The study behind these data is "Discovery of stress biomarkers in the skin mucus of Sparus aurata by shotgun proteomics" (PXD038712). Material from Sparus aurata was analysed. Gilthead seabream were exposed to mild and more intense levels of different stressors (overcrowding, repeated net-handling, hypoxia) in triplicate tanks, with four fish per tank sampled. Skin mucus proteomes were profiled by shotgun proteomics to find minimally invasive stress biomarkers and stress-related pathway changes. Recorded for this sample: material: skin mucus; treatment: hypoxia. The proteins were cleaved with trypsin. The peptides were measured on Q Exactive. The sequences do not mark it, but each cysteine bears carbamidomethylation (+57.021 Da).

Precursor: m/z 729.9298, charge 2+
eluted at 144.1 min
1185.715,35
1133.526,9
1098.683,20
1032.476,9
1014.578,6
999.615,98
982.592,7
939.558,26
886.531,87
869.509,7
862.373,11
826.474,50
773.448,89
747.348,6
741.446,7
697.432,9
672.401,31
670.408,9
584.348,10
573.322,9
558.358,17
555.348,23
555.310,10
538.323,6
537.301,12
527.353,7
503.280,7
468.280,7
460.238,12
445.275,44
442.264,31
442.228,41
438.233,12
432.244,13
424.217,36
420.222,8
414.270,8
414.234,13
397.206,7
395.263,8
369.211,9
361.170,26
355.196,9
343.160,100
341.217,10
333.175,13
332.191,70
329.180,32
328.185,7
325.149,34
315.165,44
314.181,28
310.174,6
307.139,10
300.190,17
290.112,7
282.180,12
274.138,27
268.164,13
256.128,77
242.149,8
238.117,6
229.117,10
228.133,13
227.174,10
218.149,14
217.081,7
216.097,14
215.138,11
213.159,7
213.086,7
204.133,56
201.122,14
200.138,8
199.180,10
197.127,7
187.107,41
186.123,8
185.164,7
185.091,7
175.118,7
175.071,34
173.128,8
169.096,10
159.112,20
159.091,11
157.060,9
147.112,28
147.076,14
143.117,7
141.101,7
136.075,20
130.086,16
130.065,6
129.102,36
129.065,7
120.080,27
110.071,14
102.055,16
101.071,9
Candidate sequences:
1. SSVSVLLTNLIQGK (high)
Modified residues: none | Molecular formula: C64H115N17O21 | Intensity explained: 67% | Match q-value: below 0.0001 | Neutral mass: 1457.845 Da | Residues the ladder does not order: none
Peak labels: b4-H2O+ at 343.16, y9+ at 999.62, y7+ at 773.45, y8+ at 886.53, b3-H2O+ at 256.13, y3+ at 332.19, y2+ at 204.13, y3-NH3+ at 315.17, y4+ at 445.28, y2-NH3+ at 187.11, b5-H2O+ at 442.23, y1-H2O+ at 129.10, y11+ at 1185.72, b2+ at 175.07, int(LTN) at 329.18, int(LLTN) at 442.26, y6+ at 672.40, y3-H2O+ at 314.18, y1+ at 147.11, b3+ at 274.14, b4+ at 361.17, y10+ at 1098.68, int(SVL) at 300.19, y5+ at 558.36, y1-NH3+ at 130.09, int(TN) at 216.10, a2+ at 147.08, int(NL) at 228.13, int(SVL-H2O) at 282.18, b5+ at 460.24, int(LT) at 215.14, int(LL-CO) at 199.18, int(NLI) at 341.22, b6-H2O+ at 555.31, int(LL) at 227.17, imm(Q) at 101.07, b2-H2O+ at 157.06, b6+ at 573.32, int(NL-CO) at 200.14, int(IQ) at 242.15, y2-H2O+ at 186.12, int(VL-CO) at 185.16, y9-NH3+ at 982.59, int(VL) at 213.16, int(LT-H2O) at 197.13, y8-NH3+ at 869.51, b10+ at 1014.58
Probable second peptide in the scan: RILNSLELLTGLDEDAVDAK (3+, m/z 729.06): y2+ at 218.15, y3+ at 333.18, y4+ at 432.24, y5+ at 503.28, b5+ at 584.35, b6+ at 697.43, y7+ at 747.35, b7+ at 826.47, y8+ at 862.37, b8+ at 939.56, y10+ at 1032.48, y11+ at 1133.53